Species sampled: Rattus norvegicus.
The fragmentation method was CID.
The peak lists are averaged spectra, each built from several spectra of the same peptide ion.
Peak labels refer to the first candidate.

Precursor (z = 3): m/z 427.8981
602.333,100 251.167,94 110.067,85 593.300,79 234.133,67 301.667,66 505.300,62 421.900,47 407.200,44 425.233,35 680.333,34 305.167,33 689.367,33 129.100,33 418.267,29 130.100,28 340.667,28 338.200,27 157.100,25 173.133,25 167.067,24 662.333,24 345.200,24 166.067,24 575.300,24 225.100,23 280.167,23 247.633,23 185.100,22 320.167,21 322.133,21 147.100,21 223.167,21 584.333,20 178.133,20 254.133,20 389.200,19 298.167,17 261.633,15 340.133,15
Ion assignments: 418.27 = y4+, 505.30 = y5+, 602.33 = y6+, 301.67 = y6++, 689.37 = y7+, 345.20 = y7++, 261.63 = b5++, 593.30 = b6+, 680.33 = b7+, 340.67 = b7++, 389.20 = b8++, 129.10 = y1-H2O+, 584.33 = y6-H2O+, 320.17 = b3-H2O+, 407.20 = b4-H2O+, 575.30 = b6-H2O+, 662.33 = b7-H2O+, 421.90 = precursor-H2O+++, 225.10 = internal-HS
Interpretation: LHSSPASPSLASK
Posterior probability: 90%
Modified residues: none | Elemental formula: C55H92N16O19 | Calculated mass: 1280.6725 Da | Intensity explained: 52% | Bond coverage: 5 of 12 | Taxon: Rattus norvegicus | Order not fixed by the main ion series: L1-P5, L10-K13